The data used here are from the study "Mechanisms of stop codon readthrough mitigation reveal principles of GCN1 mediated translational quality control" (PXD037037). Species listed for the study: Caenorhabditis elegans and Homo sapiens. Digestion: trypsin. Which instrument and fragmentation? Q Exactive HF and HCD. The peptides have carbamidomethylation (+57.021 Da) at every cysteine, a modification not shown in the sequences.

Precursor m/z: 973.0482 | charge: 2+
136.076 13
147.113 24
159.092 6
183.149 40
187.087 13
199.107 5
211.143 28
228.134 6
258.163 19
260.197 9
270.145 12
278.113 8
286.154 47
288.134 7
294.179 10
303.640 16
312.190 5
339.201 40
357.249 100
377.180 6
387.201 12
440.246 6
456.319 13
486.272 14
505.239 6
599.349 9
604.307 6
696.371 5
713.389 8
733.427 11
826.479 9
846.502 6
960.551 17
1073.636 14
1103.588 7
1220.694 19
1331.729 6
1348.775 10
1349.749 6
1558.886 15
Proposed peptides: {"VWTPLQFININYVPLK": "99%"}
Modifications: none; Elemental formula: C96H145N21O22; Error: -2.8 ppm; Bonds covered: 12 of 15; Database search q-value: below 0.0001; Protein: Peroxisomal membrane protein 2 (PXMP2, Q9NR77); Measured neutral mass: 1944.082 Da; Order not fixed by the main ion series: V1-W2, P4-L5, N11-Y12
Assigned peaks: y3 357.25, b2 286.15, PL-CO internal 183.15, PLQ internal 339.20, PL internal 211.14, y1 147.11, y10 1220.69, a2 258.16, y8 960.55, y13 1558.89, y9 1073.64, PLQF internal 486.27, y4 456.32, imm Y 136.08, b3 387.20, y6 733.43, TPL-H2O internal 294.18, y11 1348.78, y2 260.20, NY internal 278.11, WT internal 288.13, y7 846.50, TPLQ internal 440.25, IN internal 228.13, NYV internal 377.18, NINY internal 505.24, imm W 159.09, y11-NH3 1331.73, TPL internal 312.19, TP internal 199.11